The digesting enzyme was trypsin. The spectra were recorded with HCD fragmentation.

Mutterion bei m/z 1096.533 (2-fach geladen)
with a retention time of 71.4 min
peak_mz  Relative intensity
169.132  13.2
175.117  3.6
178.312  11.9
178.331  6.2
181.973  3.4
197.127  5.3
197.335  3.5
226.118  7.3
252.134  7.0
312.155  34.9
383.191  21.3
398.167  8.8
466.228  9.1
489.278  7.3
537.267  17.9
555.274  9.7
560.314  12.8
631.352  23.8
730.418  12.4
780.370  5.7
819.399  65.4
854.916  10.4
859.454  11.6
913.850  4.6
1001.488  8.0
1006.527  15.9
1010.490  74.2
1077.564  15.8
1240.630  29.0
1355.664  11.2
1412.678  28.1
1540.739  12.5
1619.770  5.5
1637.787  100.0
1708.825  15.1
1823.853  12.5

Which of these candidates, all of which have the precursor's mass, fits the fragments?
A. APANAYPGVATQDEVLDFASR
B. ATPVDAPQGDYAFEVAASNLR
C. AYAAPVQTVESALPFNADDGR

Candidate B. Match counts for b and y ions: 1 for A, 19 for B and 2 for C.

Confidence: 0.99
Identified fragments: 175.12 y1, 489.28 y4, 560.31 y5, 631.35 y6, 730.42 y7, 859.45 y8, 1006.53 y9, 1077.56 y10, 1240.63 y11, 1355.66 y12, 1412.68 y13, 1540.74 y14, 1637.79 y15, 819.40 y15^2+, 1708.83 y16, 854.92 y16^2+, 1823.85 y17, 1010.49 y19^2+, 555.27 b6, 1619.77 y15-H2O, 1001.49 y19-H2O^2+, 252.13 b3-H2O, 466.23 b5-H2O, 537.27 b6-H2O, 169.13 PV-CO internal, 197.13 PV internal, 226.12 PQ internal, 312.16 PVD internal, 383.19 PVDA internal, 398.17 PQGD internal